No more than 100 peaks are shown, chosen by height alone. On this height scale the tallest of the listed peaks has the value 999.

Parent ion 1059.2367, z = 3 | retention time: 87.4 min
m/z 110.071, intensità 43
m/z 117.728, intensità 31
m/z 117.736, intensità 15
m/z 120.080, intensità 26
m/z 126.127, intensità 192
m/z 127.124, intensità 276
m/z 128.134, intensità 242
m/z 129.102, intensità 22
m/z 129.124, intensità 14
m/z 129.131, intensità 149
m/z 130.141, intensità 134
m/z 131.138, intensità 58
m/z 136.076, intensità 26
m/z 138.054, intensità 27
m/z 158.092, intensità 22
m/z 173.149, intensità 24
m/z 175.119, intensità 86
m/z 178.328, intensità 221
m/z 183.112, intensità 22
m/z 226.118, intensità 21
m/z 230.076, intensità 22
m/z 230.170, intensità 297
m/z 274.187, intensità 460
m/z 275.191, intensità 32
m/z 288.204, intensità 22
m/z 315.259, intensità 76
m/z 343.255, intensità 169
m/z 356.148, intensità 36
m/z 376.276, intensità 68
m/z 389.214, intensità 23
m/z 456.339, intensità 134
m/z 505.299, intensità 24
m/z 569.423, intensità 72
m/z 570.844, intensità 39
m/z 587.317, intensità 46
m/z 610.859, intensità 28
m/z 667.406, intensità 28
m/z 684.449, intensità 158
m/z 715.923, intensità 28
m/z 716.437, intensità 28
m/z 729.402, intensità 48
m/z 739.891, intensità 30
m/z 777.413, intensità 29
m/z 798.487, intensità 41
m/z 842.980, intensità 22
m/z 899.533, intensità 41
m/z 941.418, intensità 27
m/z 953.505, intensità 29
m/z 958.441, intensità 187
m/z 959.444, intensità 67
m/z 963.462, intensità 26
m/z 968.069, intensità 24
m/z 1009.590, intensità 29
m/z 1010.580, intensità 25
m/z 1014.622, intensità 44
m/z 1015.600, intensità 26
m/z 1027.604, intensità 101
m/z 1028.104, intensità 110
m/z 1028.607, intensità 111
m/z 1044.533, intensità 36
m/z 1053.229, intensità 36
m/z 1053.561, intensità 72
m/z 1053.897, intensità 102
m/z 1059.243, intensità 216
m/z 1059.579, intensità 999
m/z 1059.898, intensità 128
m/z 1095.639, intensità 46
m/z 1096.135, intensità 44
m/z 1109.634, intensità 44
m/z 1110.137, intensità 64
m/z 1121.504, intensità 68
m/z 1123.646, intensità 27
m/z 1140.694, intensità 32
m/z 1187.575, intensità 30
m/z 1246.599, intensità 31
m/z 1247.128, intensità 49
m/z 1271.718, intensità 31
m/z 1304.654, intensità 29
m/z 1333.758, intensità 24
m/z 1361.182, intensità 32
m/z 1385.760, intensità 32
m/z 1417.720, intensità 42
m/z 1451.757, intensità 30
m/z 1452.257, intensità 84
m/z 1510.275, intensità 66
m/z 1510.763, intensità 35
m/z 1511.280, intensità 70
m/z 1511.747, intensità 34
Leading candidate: [+229.1629]-LLLDNTQIMNALQK[+229.1629]YPNC[+57.0215]PTDVR
Reliability: 99%
Mods: a TMT 6/10/11-plex tag on the N-terminus, a TMT 6/10/11-plex tag on K14 and carbamidomethylation on C18
Theoretical neutral mass: 3174.6935 Da
Explained intensity: 60%
Cleavages seen: 17 of 22
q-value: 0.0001
Ions assigned: 175.119 (y1), 274.187 (y2), 389.214 (y3), 587.317 (y5), 958.441 (y8), 1121.504 (y9), 739.891 (y10++), 343.255 (b1), 456.339 (b2), 569.423 (b3), 684.449 (b4), 798.487 (b5), 899.533 (b6), 1027.604 (b7), 1140.694 (b8), 1271.718 (b9), 1385.760 (b10), 1109.634 (b15++), 1451.757 (b21++), 158.092 (y1-NH3), 941.418 (y8-NH3), 1009.590 (b7-H2O), 1010.580 (b7-NH3), 1123.646 (b8-NH3), 315.259 (a1), 1053.229 (precursor-H2O+++), 1059.243 (precursor+++), 230.076 (internal-DN), 136.076 (Y immonium), 230.170 (intact tag), 126.127 (tag reporter), 127.124 (tag reporter), 128.134 (tag reporter), 129.131 (tag reporter), 130.141 (tag reporter), 131.138 (tag reporter), 275.191 (y2 13C), 959.444 (y8 13C), 1028.607 (b7 13C), 1053.561 (precursor-H2O+++ 13C), 1053.897 (precursor-H2O+++ 13C2), 1110.137 (b15++ 13C), 1452.257 (b21++ 13C)

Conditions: The sample was taken from Homo sapiens. Sample details: material: cultured cells. The digest was prepared with trypsin. These are HCD spectra acquired on Orbitrap Fusion Lumos.